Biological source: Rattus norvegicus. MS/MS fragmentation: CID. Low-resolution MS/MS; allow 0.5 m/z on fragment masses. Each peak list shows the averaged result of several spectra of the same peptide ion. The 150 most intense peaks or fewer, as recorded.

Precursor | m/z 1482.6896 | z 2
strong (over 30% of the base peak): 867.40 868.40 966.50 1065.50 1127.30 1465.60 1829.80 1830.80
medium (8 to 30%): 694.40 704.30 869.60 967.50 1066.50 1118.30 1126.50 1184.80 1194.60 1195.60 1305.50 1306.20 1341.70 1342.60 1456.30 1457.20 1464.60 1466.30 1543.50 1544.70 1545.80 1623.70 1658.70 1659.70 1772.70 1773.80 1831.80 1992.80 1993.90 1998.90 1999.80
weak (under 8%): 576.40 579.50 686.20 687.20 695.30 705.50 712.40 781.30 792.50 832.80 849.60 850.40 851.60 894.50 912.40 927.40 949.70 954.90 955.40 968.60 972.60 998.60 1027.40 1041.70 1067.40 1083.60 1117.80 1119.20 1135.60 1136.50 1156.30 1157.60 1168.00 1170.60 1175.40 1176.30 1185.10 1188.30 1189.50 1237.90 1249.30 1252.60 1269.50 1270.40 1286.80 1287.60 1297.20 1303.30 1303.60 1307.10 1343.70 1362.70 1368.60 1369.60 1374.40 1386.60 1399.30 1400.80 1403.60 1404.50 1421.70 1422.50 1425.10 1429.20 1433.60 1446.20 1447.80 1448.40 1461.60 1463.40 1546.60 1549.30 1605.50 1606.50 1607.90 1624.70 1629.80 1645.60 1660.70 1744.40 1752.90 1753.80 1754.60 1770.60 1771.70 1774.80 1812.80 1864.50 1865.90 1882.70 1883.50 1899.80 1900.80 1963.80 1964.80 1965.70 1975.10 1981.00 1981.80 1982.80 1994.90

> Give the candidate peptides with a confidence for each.
QLIIEDPYYGNDSDFEVVYQQC[+57.0215]LR (99%)

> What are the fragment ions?
576.40: y4, 694.40: b6-H2O, 704.30: y5, 712.40: b6, 850.40: y6-NH3, 851.60: y6-NH3 isotope, 867.40: y6, 868.40: y6 isotope, 955.40: b8-NH3, 966.50: y7, 967.50: y7 isotope, 972.60: b8, 1065.50: y8, 1066.50: y8 isotope, 1127.30: y18^2, 1135.60: b9, 1136.50: b9 isotope, 1184.80: y19^2, 1194.60: y9, 1195.60: y9 isotope, 1305.50: y21^2, 1341.70: y10, 1342.60: y10 isotope, 1403.60: b12-H2O, 1404.50: b12-H2O isotope, 1421.70: b12, 1422.50: b12 isotope, 1623.70: b14, 1624.70: b14 isotope, 1658.70: y13, 1659.70: y13 isotope, 1772.70: y14, 1773.80: y14 isotope, 1812.80: y15-NH3, 1829.80: y15, 1830.80: y15 isotope, 1882.70: b16-NH3, 1883.50: b16-NH3 isotope, 1899.80: b16, 1900.80: b16 isotope, 1981.80: b17-NH3, 1982.80: b17-NH3 isotope, 1992.80: y16, 1993.90: y16 isotope, 1998.90: b17, 1999.80: b17 isotope

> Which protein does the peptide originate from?
Low molecular weight phosphotyrosine protein phosphatase (Acp1, P41498), residues 125 to 148.

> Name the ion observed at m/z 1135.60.
m/z 1135.60 represents b9, namely the first 9 residues (QLIIEDPYY), charge 1+.

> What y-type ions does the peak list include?
y4, y5, y6, y7, y8, y9, y10, y13, y14, y15, y16, y18, y19 and y21.